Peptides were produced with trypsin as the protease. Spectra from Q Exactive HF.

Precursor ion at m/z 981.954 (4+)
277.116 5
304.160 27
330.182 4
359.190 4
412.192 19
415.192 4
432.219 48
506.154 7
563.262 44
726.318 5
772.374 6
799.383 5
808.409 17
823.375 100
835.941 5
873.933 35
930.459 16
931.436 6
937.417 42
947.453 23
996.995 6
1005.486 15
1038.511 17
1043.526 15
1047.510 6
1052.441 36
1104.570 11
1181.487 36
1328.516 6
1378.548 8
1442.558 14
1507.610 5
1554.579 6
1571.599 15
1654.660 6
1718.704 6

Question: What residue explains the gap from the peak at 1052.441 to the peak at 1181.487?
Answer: The step is 129.046; glutamate (E) has residue mass 129.043 and matches it.

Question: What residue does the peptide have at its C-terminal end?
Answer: Arginine, symbol R.

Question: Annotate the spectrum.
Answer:
304.160	y2 +ER
432.219	y3 +Q
563.262	y4 +M
726.318	y5 +Y
823.375	y6 +P
412.192	y6(2+)
937.417	y7 +N
1052.441	y8 +D
1181.487	y9 +E
1328.516	y10 +M[Oxidation]
1442.558	y11 +N
1571.599	y12 +E
359.190	b3 +TKE
772.374	b7
930.459	b9 +SA
1043.526	b10 +L
808.409	b15(2+)
873.933	b16(2+) +M
947.453	b17(2+) +F
996.995	b18(2+) +V
1047.510	b19(2+) +T
415.192	y3-NH3
1507.610	y12-CH4SO
1554.579	y12-NH3
1038.511	b19-H2O(2+)
277.116	internal FE
506.154	internal NM[Oxidation]ED

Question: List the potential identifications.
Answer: TKEVNAESALKEVTDMFVTLFENM[Oxidation]EDNPYMQER - almost certain, 99%

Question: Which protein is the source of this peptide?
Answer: Phosphoenolpyruvate-protein phosphotransferase (ptsI, P45595), residues 96 to 128.